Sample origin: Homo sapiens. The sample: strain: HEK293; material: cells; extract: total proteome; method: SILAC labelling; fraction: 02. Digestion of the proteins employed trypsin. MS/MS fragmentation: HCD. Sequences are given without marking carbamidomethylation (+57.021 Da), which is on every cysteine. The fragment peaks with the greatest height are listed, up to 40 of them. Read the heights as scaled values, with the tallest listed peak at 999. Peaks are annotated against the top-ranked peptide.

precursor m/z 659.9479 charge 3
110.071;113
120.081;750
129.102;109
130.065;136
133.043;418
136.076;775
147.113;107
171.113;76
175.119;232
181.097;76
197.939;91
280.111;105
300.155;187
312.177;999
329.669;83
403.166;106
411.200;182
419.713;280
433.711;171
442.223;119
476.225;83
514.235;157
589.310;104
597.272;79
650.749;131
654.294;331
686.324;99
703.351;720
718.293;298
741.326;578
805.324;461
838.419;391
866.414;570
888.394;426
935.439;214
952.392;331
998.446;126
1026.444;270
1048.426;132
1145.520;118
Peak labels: 110.071 [imm(H)], 120.081 [imm(F)], 133.043 [imm(C(cam))], 136.076 [imm(Y)], 175.119 [y1+], 312.177 [y2+], 403.166 [y7++], 433.711 [b7++], 476.225 [b4+], 514.235 [y4+], 589.310 [b5+], 597.272 [y5-CH4SO+], 654.294 [y6-CH4SO+], 686.324 [b6-NH3+], 703.351 [b6+], 718.293 [y6+], 741.326 [y7-CH4SO+], 805.324 [y7+], 838.419 [a7+], 866.414 [b7+], 888.394 [y8-CH4SO+], 952.392 [y8+], 998.446 [a8+], 1026.444 [b8+], 1048.426 [y9-CH4SO+]
Leading candidate: FGRDLNYCFSGM[Oxidation]SDHR - confident, 99%
Modifications: oxidation on M12; Mass error: -2.0 ppm; Neutral mass: 1976.822 Da